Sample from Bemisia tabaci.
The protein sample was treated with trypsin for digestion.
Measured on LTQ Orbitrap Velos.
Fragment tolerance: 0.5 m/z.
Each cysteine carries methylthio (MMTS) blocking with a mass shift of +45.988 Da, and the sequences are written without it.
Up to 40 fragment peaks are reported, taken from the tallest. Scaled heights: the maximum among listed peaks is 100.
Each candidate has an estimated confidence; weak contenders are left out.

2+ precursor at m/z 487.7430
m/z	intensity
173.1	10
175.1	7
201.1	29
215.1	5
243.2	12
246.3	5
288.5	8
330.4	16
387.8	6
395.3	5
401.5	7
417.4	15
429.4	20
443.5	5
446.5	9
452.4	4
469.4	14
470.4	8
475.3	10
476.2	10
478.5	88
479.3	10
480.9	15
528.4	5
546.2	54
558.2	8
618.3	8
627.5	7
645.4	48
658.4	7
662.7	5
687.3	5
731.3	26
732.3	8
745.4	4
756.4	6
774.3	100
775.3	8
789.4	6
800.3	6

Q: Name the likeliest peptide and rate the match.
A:
  AEEIDELR, high

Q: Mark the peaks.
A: 175.1 -> y1 | 417.4 -> y3 | 645.4 -> y5 | 774.3 -> y6 | 387.8 -> y6²⁺ | 452.4 -> y7²⁺ | 201.1 -> b2 | 558.2 -> b5 | 687.3 -> b6 | 800.3 -> b7 | 627.5 -> y5-H2O | 756.4 -> y6-H2O | 173.1 -> a2 | 478.5 -> precursor-H2O²⁺ | 775.3 -> y6 13C